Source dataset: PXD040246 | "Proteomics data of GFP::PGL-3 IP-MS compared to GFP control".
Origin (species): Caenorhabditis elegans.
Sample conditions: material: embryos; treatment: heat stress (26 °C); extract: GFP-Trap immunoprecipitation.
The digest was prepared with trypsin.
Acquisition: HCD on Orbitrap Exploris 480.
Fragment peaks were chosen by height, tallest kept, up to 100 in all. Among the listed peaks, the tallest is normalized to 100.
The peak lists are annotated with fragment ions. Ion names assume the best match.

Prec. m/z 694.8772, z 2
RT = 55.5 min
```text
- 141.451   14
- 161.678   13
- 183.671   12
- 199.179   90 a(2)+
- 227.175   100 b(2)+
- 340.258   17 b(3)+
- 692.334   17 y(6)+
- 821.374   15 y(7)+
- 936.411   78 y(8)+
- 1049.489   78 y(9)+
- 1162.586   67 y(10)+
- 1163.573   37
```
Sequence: IIILDEVDAMTR
Conf.: highly likely
Close rivals: nothing close
Mods: none
Calculated mass: 1387.7381 Da
Precursor error: +1.3 ppm
Intensity explained: 86%
Bond coverage: 5 of 11
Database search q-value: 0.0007
From protein: Replication factor C subunit 4 (rfc-4, P53016)
Position in protein: 121-132
Observed mass: 1387.740 Da
Order not fixed by the main ion series: V7-R12